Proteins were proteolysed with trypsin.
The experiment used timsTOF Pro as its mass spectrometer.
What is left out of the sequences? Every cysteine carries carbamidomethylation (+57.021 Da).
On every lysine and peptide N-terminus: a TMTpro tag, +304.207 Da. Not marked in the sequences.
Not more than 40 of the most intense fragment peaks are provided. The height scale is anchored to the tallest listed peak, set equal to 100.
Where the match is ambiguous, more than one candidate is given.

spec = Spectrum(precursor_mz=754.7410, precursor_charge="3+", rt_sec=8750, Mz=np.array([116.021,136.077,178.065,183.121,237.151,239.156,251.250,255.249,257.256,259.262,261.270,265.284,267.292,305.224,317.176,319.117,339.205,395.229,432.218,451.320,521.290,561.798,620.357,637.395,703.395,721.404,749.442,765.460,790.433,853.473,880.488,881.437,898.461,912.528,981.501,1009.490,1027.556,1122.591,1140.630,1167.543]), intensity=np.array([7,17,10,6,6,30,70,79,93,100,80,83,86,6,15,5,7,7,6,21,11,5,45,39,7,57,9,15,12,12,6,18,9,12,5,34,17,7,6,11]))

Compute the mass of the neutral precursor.
2261.201 Da [(m/z − 1.00728) × 3].

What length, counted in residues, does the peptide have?
Residues: 13.

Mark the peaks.
y1 +K	451.320
y2 +W	637.395
y3 +Q	765.460
y4 +F	912.528
y5 +D	1027.556
y6 +I	1140.630
b2 +SE	521.290
b3 +V	620.357
b4 +T	721.404
b5 +C	881.437
b6 +Q	1009.490
b7 +L	1122.591
b4-H2O	703.395
a6	981.501

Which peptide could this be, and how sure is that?
  SEVTCQLIDFQWK [99%]

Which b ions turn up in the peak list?
b2, b3, b4, b5, b6 and b7.